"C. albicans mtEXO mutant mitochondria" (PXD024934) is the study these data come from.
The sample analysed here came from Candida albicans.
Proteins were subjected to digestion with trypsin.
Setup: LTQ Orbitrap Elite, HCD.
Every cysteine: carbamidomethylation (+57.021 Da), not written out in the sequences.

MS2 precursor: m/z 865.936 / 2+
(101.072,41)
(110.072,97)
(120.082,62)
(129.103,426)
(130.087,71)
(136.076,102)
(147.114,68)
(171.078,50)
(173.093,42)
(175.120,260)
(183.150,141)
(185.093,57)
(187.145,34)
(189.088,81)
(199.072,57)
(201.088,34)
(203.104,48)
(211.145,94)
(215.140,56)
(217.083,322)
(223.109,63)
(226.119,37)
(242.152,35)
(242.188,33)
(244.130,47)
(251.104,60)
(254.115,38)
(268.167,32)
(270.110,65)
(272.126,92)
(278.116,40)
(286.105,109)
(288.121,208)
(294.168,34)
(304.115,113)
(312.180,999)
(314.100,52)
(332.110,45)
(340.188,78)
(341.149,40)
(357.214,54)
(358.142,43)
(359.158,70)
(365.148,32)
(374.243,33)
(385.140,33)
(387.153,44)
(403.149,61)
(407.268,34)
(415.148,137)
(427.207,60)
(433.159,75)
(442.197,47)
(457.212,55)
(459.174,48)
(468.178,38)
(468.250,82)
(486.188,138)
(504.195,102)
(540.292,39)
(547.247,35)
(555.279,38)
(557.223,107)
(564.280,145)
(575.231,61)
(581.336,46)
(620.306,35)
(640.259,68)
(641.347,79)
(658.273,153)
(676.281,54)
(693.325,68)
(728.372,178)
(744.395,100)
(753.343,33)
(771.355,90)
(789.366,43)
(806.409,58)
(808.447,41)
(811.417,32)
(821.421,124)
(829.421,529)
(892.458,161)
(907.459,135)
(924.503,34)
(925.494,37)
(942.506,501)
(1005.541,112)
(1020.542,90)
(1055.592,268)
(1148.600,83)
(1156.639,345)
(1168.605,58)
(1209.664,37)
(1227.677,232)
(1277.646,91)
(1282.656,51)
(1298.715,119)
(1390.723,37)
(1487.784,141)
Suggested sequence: TDSEAATLITSTIDHR (confidence 99%)
Modifications: none | Chemical formula: C71H119N21O29 | Explained intensity: 63% | Backbone bonds with an ion: 13 of 15 | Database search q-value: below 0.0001 | From protein: Isocitrate lyase (ICL1, Q9P8Q7) | Taxon: Candida albicans | Observed mass: 1729.857 Da | Order taken from the database: T1-D2, S11-T12
Annotation:
- 110.072: H immonium
- 173.093: AT internal
- 175.120: y1
- 187.145: TL-CO internal
- 189.088: a2
- 199.072: b2-H2O
- 201.088: EA internal
- 215.140: TL internal
- 217.083: b2
- 226.119: AAT-H2O internal
- 244.130: AAT internal
- 254.115: EAA-H2O internal
- 270.110: SEA-H2O internal
- 272.126: EAA internal
- 286.105: b3-H2O
- 288.121: SEA internal
- 294.168: y2-H2O
- 304.115: b3
- 312.180: y2
- 314.100: DSE-H2O internal
- 332.110: DSE internal
- 357.214: AATL internal
- 359.158: SEAA internal
- 403.149: DSEA internal
- 415.148: b4-H2O
- 427.207: y3
- 433.159: b4
- 486.188: b5-H2O
- 504.195: b5
- 540.292: y4
- 557.223: b6-H2O
- 575.231: b6
- 658.273: b7-H2O
- 676.281: b7
- 728.372: y6
- 771.355: b8-H2O
- 789.366: b8
- 806.409: y15-H2O++
- 811.417: y7-H2O
- 829.421: y7
- 924.503: y8-H2O
- 942.506: y8
- 1055.592: y9
- 1156.639: y10
- 1209.664: y11-H2O
- 1227.677: y11
- 1298.715: y12